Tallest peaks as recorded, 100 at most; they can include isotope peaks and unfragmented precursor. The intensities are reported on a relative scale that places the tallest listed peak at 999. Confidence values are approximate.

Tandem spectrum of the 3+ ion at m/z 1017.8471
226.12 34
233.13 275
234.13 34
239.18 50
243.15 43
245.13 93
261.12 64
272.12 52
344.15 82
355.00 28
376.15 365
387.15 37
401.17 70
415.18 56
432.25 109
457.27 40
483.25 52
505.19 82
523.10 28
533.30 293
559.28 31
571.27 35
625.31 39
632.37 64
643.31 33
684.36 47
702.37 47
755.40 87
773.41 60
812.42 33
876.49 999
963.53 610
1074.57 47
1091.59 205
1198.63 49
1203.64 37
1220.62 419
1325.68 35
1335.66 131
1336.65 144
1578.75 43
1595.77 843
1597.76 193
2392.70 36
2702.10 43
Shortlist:
1. ALDDVGITTNKNTIPYDEQSPFVTSGIR (fairly confident, 90%)
Monoisotopic mass: 3050.5197 Da | Intensity explained: 82% | Cleavages seen: 12 of 27 | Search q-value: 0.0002 | From protein: Serine hydroxymethyltransferase (glyA, A0A0B6AKH7) | Protein positions: 331-358 | Residues whose order the peaks leave open: A1-D4, V5-G6, T8-I14, P15-Y16, P21-F22, S25-R28
Peak annotations:
y4 432.25
y5 +T 533.30
y6 +V 632.37
y8 +PF 876.49
y9 +S 963.53
y10 +Q 1091.59
y11 +E 1220.62
y12 +D 1335.66
y14 +PY 1595.77
b4 415.18
b6 +VG 571.27
b7 +I 684.36
y10-NH3 1074.57
y14-NH3 1578.75
b13-H2O 1325.68
int(PY-CO) 233.13
int(NK) 243.15
int(PF) 245.13
int(PY) 261.12
int(DVG) 272.12
int(LDD) 344.15
int(PYD) 376.15
int(DDVG) 387.15
int(PYDE) 505.19
int(PY-CO) isotope 234.13

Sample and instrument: The analysed material came from Priestia megaterium NBRC 15308 = ATCC 14581. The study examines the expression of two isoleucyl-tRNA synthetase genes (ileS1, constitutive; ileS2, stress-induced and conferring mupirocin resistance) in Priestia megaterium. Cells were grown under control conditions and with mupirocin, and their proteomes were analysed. The digestion used trypsin. Spectra from Q Exactive.